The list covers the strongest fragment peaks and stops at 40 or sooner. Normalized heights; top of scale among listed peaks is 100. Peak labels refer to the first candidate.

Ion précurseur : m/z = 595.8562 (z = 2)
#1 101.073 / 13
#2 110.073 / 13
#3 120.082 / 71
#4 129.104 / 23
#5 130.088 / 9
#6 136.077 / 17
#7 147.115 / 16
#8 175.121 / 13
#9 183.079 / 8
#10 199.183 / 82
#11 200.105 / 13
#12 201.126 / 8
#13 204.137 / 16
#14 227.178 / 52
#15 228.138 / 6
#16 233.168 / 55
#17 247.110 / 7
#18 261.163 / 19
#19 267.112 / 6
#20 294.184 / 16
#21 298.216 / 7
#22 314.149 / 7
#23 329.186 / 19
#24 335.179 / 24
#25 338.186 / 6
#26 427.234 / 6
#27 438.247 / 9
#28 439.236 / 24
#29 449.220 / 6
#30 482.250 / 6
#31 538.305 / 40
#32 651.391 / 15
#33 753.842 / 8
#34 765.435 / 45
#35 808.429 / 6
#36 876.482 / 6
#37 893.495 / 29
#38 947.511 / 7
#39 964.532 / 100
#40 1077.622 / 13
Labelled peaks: 175.121 (y1 +R), 338.186 (y2 +Y), 439.236 (y3 +T), 538.305 (y4 +V), 651.391 (y5 +I), 765.435 (y6 +N), 893.495 (y7 +Q), 964.532 (y8 +A), 1077.622 (y9 +L), 227.178 (b2 +IL), 298.216 (b3 +A), 438.247 (y7-18^2), 947.511 (y8-17), 199.183 (a2), 200.105 (int. AQ), 201.126 (int. VT), 228.138 (int. NI), 314.149 (int. AQN), 427.234 (int. LAQN), 101.073 (imm(Q)), 136.077 (imm(Y))
First choice: ILAQNIVTYR, 99%
PTMs: none
Chemical formula: C54H91N15O15
Theoretical neutral mass: 1189.6819 Da
Share of listed intensity explained: 61%

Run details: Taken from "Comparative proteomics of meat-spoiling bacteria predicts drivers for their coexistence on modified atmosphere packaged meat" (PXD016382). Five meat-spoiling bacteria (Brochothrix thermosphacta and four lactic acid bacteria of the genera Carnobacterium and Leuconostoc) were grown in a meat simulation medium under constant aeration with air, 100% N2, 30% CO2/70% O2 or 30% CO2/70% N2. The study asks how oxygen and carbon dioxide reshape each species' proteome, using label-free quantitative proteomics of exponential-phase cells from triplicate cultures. Experimental condition: material: bacterial cells; medium: meat simulation medium; time: exponential growth phase. Peptides were generated by digestion with trypsin. Mass spectrometer: Q Exactive HF-X. Fragmentation method: HCD.